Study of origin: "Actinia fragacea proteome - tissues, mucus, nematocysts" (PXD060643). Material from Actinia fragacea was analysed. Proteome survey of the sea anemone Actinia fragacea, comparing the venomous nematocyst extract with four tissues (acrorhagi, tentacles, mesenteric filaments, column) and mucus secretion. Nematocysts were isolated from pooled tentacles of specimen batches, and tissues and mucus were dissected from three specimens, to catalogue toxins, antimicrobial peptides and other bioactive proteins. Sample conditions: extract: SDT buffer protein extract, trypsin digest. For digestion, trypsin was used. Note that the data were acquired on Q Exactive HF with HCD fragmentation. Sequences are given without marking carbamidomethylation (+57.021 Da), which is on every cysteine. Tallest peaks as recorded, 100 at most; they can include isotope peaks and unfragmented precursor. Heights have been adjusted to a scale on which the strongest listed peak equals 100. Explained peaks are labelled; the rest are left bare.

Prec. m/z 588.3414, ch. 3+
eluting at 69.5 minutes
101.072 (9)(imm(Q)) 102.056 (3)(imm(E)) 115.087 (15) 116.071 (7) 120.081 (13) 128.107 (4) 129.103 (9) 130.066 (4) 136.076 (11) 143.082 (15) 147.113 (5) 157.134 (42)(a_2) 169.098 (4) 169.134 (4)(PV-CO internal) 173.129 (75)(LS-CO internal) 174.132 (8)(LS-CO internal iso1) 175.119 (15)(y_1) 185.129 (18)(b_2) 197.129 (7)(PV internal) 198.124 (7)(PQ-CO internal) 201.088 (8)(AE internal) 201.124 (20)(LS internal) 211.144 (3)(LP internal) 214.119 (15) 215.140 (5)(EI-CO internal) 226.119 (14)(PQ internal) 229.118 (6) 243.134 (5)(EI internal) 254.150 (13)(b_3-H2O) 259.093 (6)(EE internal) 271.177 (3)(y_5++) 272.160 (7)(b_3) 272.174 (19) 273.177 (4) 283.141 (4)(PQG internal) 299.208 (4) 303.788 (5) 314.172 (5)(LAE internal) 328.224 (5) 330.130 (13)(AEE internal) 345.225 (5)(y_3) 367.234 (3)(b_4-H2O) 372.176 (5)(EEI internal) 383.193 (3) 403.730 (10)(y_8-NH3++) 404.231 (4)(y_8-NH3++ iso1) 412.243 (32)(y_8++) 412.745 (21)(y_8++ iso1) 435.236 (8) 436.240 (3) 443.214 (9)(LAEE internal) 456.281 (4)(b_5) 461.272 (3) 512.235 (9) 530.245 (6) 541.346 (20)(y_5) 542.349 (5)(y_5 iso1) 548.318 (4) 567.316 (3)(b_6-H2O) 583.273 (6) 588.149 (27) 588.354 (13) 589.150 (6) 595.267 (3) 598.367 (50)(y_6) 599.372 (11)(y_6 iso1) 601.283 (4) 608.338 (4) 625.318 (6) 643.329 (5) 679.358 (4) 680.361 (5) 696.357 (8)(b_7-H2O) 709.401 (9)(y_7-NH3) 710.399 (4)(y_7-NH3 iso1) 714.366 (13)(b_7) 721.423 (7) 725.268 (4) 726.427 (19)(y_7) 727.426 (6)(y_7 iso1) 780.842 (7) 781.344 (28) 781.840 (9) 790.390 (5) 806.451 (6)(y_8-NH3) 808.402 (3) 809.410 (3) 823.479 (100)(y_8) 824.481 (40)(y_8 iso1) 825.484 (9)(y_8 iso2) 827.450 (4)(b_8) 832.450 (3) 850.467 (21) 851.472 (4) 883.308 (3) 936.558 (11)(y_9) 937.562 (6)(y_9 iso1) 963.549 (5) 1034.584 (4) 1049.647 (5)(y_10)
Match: ALSLAEEILPQGPVAVR
P(correct): 0.99
Formula: C79H135N21O24
Monoisotopic mass: 1761.9989 Da
Precursor mass error: +2.0 ppm
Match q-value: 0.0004
Protein match: Methylglutaconyl-CoA hydratase, mitochondrial-like (LOC116301613, A0A6P8IIR2)
Residues: 242-258
Measured neutral mass: 1762.002 Da
Residues whose order the peaks leave open: A1-L2, L4-A5, P13-V14, A15-V16